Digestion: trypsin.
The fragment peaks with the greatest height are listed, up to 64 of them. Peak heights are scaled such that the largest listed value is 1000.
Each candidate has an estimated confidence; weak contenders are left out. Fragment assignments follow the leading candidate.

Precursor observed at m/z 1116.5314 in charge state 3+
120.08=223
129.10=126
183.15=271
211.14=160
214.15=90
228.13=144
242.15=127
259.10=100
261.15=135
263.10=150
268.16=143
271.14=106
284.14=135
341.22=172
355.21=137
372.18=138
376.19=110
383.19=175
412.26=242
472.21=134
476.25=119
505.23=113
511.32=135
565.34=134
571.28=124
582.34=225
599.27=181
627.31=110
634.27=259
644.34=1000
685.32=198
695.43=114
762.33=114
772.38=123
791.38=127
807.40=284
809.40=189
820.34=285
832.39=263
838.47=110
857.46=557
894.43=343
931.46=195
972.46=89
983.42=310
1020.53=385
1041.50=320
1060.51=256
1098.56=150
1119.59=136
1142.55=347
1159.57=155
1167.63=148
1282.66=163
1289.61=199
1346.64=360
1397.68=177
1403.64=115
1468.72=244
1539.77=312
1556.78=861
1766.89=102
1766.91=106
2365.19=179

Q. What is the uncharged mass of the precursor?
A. Subtract 1.00728 from the m/z and multiply the result by 3: 3346.572 Da.

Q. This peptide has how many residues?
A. 29 residues.

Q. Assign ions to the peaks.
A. [(476.25, "y4"), (644.34, "y6"), (807.40, "y7"), (894.43, "y8"), (1041.50, "y9"), (1142.55, "y10"), (1289.61, "y11"), (1346.64, "y12"), (1556.78, "y14"), (1766.91, "y16"), (2365.19, "y22"), (263.10, "b2"), (376.19, "b3"), (505.23, "b4"), (634.27, "b5"), (983.42, "b7"), (627.31, "y6-NH3"), (211.14, "internal-PL"), (599.27, "internal-PEGVSE"), (120.08, "Imm-F")]

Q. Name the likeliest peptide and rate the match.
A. DFIEEWYPEGVSEPLPLGFTFSYPASQNK
Certainty: 99%
Runners-up: nothing close

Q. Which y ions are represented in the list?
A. y4, y6, y7, y8, y9, y10, y11, y12, y14, y16 and y22.

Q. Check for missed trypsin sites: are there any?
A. No missed cleavages.

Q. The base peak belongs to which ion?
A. Peak m/z 644.34 -> y6: the last 6 residues (PASQNK), charge 1+.

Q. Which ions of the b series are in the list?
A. b2, b3, b4, b5 and b7.